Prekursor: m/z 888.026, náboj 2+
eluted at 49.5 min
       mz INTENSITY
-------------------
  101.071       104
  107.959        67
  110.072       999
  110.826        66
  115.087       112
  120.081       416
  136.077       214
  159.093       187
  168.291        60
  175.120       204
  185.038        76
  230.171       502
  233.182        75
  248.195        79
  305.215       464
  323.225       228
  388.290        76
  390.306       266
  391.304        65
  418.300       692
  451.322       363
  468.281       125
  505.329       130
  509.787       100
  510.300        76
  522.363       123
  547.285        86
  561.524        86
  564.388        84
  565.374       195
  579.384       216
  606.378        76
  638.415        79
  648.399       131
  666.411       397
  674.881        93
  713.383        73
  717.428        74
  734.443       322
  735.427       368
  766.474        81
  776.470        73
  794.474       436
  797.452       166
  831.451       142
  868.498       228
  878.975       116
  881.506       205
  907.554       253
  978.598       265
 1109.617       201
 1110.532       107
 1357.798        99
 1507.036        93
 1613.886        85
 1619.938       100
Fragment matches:
y1 +K(tmtpro)	451.322
y2 +A	522.363
y3 +G	579.384
y5 +MS	797.452
y6 +A	868.498
b1 +(tmtpro)-L	418.300
b2 +F	565.374
b3 +T	666.411
b4 +Q	794.474
b5 +L	907.554
b6 +A	978.598
b7 +M	1109.617
y2-17	505.329
b3-18	648.399
b4-18	776.470
a1	390.306
a3	638.415
imm. Q	101.071
imm. F	120.081
tag ion	305.215
Candidate peptides: {"(tmtpro)-LFTQLAMSGAK(tmtpro)": "secure"}
Chemical formula: C68[13C]14H137N15[15N]4O21S
Theoretical neutral mass: 1774.0308 Da
Intensity explained: 48%
Observed mass: 1774.037 Da
Order not fixed by the main ion series: none

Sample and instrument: Origin (species): Mus musculus. Sample details: material: medial prefrontal cortex. Protease used: trypsin. The instrument was Orbitrap Fusion Lumos.